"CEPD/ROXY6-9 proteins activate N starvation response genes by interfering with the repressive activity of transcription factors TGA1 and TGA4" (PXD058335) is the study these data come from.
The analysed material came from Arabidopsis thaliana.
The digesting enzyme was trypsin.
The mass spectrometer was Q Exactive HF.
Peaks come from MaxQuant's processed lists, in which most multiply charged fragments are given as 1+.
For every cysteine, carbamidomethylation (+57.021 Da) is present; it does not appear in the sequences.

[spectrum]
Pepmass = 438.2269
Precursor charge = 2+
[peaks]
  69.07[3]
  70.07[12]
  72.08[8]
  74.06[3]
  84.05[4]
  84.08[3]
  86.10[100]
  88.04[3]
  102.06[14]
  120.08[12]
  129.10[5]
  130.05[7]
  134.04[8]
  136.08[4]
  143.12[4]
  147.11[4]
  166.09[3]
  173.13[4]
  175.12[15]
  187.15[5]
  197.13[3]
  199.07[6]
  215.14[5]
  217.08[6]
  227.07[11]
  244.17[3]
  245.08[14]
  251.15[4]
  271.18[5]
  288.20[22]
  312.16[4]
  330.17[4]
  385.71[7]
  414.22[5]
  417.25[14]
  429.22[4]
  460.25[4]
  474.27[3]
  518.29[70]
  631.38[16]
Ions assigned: T immonium at 74.06; E-H2O immonium at 84.05; L/I immonium at 86.10; a1 at 88.04; E immonium at 102.06; y1 at 175.12; internal IT-CO at 187.15; internal IT-H2O at 197.13; internal IT at 215.14; a2 at 217.08; b2-H2O at 227.07; b2 at 245.08; y2-NH3 at 271.18; y2 at 288.20; a3 at 330.17; y3 at 417.25; p-H2O^2 at 429.22; y4 at 518.29; y5 at 631.38
Interpretation: [Formyl]-SEITELR
Match confidence: 75%
Also possible: S[Formyl]EITELR (confidence 15%)
Too few site-determining ions to place the modification firmly.
Source protein: Keratin, type I cytoskeletal 10 (KRT10, P13645); Organism: Homo sapiens; Observed mass: 874.439 Da